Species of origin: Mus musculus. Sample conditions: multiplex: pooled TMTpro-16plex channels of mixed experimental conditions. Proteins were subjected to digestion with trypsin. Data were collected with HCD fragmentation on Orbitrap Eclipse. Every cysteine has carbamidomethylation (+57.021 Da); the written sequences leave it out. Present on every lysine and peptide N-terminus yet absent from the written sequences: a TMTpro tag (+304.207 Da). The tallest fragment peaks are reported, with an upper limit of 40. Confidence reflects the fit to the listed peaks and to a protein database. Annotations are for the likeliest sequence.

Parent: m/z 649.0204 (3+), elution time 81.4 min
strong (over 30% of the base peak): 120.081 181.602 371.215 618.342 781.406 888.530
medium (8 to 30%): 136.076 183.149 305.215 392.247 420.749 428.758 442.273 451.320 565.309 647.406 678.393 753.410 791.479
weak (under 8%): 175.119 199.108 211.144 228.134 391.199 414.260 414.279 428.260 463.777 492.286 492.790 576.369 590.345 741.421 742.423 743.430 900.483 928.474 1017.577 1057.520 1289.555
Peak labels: 175.119 is y1 +R, 565.309 is y4 +NYL, 678.393 is y5 +L, 791.479 is y6 +I, 888.530 is y7 +P, 1017.577 is y8 +E, 392.247 is b1 +S, 618.342 is b3 +PE, 781.406 is b4 +Y, 928.474 is b5 +F, 1057.520 is b6 +E, 590.345 is a3, 753.410 is a4, 900.483 is a5, 183.149 is internal PI-CO, 211.144 is internal PI, 228.134 is internal LN, 391.199 is internal LNY, 120.081 is immonium F, 136.076 is immonium Y, 305.215 is intact tag
Leading candidate: SPEYFEPILNYLR - confident
Calculated monoisotopic mass: 1944.0318 Da
Error: +3.9 ppm
Share of listed intensity explained: 55%
Bonds covered: 9 of 12
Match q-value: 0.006
Protein match: BTB/POZ domain-containing protein KCTD9 (Kctd9, Q80UN1)
Observed mass: 1944.039 Da
Residues whose order the peaks leave open: P2-E3, N10-L12